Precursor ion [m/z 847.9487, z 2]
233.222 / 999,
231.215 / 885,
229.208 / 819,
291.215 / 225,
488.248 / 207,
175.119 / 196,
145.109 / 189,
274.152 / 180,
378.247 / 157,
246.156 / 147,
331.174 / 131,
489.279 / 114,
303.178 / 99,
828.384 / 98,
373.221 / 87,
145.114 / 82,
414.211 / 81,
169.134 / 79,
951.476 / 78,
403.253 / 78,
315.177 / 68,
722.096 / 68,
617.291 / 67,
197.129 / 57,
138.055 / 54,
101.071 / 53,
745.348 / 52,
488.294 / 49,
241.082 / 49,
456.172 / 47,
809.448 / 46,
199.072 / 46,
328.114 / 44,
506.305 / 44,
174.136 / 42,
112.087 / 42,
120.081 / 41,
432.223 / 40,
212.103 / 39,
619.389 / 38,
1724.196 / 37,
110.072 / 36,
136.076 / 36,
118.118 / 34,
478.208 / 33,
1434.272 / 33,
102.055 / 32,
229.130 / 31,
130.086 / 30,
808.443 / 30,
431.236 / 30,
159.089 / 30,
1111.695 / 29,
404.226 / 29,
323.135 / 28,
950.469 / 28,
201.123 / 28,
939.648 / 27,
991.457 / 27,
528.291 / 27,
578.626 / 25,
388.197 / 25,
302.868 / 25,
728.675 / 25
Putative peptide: (+144.10)-EVDEQM(+15.99)LAIQSK(+144.10) (near certain, 99%)
Mods: an iTRAQ 4-plex tag on the N-terminus, oxidation on M6 and an iTRAQ 4-plex tag on K12 | Elemental formula: C66[13C]6H123N17[15N]2O25S | Calculated monoisotopic mass: 1693.8800 Da | Backbone bonds with an ion: 9 of 11 | Taxon: Mus musculus | Measured neutral mass: 1693.883 Da
Peak identities:
233.222 / 999 "n/a",
231.215 / 885 "n/a",
229.208 / 819 "n/a",
291.215 / 225 "y1",
488.248 / 207 "b3",
175.119 / 196 "n/a",
145.109 / 189 "cleaved tag",
274.152 / 180 "b1",
378.247 / 157 "y2",
246.156 / 147 "a1",
331.174 / 131 "n/a",
489.279 / 114 "y3-NH3",
303.178 / 99 "n/a",
828.384 / 98 "b6-CH4SO",
373.221 / 87 "b2",
145.114 / 82 "n/a",
414.211 / 81 "n/a",
169.134 / 79 "n/a",
951.476 / 78 "n/a",
403.253 / 78 "n/a",
315.177 / 68 "n/a",
722.096 / 68 "n/a",
617.291 / 67 "b4",
197.129 / 57 "n/a",
138.055 / 54 "n/a",
101.071 / 53 "Imm-Q",
745.348 / 52 "b5",
488.294 / 49 "y3-H2O",
241.082 / 49 "n/a",
456.172 / 47 "n/a",
809.448 / 46 "n/a",
199.072 / 46 "n/a",
328.114 / 44 "n/a",
506.305 / 44 "y3",
174.136 / 42 "n/a",
112.087 / 42 "n/a",
120.081 / 41 "n/a",
432.223 / 40 "n/a",
212.103 / 39 "n/a",
619.389 / 38 "y4",
1724.196 / 37 "n/a",
110.072 / 36 "n/a",
136.076 / 36 "n/a",
118.118 / 34 "n/a",
478.208 / 33 "n/a",
1434.272 / 33 "n/a",
102.055 / 32 "Imm-E",
229.130 / 31 "n/a",
130.086 / 30 "n/a",
808.443 / 30 "n/a",
431.236 / 30 "n/a",
159.089 / 30 "n/a",
1111.695 / 29 "n/a",
404.226 / 29 "n/a",
323.135 / 28 "n/a",
950.469 / 28 "n/a",
201.123 / 28 "n/a",
939.648 / 27 "n/a",
991.457 / 27 "n/a",
528.291 / 27 "n/a",
578.626 / 25 "n/a",
388.197 / 25 "n/a",
302.868 / 25 "n/a",
728.675 / 25 "n/a"

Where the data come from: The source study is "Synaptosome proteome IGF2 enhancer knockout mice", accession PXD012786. The sample analysed here came from Mus musculus. Conditions of this sample: strain: 129S1 background; material: striatal synaptosomes; itraq channels: wild type and Igf2 enhancer knockout striatum pools. The protein sample was treated with trypsin for digestion. Instrument: Q Exactive.